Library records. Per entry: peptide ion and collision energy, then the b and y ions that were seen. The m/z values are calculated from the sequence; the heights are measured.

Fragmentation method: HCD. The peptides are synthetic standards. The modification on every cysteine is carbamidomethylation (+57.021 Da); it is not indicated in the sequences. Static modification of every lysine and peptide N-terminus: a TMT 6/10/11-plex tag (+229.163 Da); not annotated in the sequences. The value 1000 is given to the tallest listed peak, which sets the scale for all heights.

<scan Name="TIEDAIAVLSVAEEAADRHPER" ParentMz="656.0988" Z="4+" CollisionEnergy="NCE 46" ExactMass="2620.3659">
<x>175.119 331.218 347.691 401.214 444.302 476.241 538.273 540.763 573.345 640.803 688.371 694.374 733.853 759.409 790.395 839.929 872.493 875.448 943.530 1042.557</x>
<ab>340 120 200 150 100 60 140 50 90 60 1000 40 120 850 120 70 210 60 220 20</ab>
<annotation>"y1" "b1" "y5++" "y3" "b2" "y8++" "y4" "y9++" "b3" "y11++" "b4" "y5" "y13++" "b5" "y14++" "y15++" "b6" "y16++" "b7" "b18++"</annotation>
</scan>

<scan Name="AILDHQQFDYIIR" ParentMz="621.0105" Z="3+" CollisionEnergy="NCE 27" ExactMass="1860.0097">
<x>175.119 288.203 301.207 390.234 401.287 414.291 454.264 518.293 541.785 564.350 591.827 610.315 642.402 649.341 667.828 679.377 730.872 779.461 787.414 826.446 843.956 907.520 954.504 1082.563</x>
<ab>240 100 30 430 70 30 1000 570 200 350 160 380 660 430 40 280 190 440 170 500 80 40 720 250</ab>
<annotation>"y1" "y2" "b1" "b5++" "y3" "b2" "b6++" "b7++" "y8++" "y4" "b8++" "y9++" "b4" "b9++" "y10++" "y5" "b10++" "b5" "b11++" "y6" "b12++" "b6" "y7" "y8"</annotation>
</scan>

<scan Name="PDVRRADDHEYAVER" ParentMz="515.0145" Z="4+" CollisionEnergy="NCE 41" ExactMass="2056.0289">
<x>175.119 304.162 347.200 385.542 431.228 442.250 452.220 462.782 474.267 509.733 520.296 528.597 539.269 552.276 577.809 637.330 646.339 710.860 766.373 903.432 1018.459</x>
<ab>220 40 30 110 20 1000 40 10 170 10 60 20 270 10 100 280 10 10 110 170 20</ab>
<annotation>"y1" "y2" "b7+++" "b8+++" "b9+++" "b2" "y7++" "b6++" "y4" "y8++" "b7++" "b11+++" "y13+++" "b12+++" "b8++" "y5" "b9++" "b10++" "y6" "y7" "y8"</annotation>
</scan>

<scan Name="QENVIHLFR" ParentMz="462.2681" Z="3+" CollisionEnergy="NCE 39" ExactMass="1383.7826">
<x>120.081 175.119 286.669 322.187 358.229 435.271 487.271 572.330 601.314 685.414 700.383 784.483 813.467 1027.568</x>
<ab>80 330 180 170 310 340 500 480 1000 140 260 10 40 10</ab>
<annotation>"F immonium" "y1" "y4++" "y2" "b1" "y3" "b2" "y4" "b3" "y5" "b4" "y6" "b5" "y8"</annotation>
</scan>

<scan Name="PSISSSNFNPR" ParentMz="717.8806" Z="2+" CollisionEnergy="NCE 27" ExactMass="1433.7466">
<x>175.119 272.172 386.215 414.255 527.339 533.283 614.371 734.358 821.390 902.478 908.422 1021.506 1049.547 1108.538 1163.589</x>
<ab>273 836 109 746 1000 91 400 127 291 255 800 255 200 146 746</ab>
<annotation>"y1" "y2" "y3" "b2" "b3" "y4" "b4" "y6" "y7" "b7" "y8" "y9" "b8" "y10" "b9"</annotation>
</scan>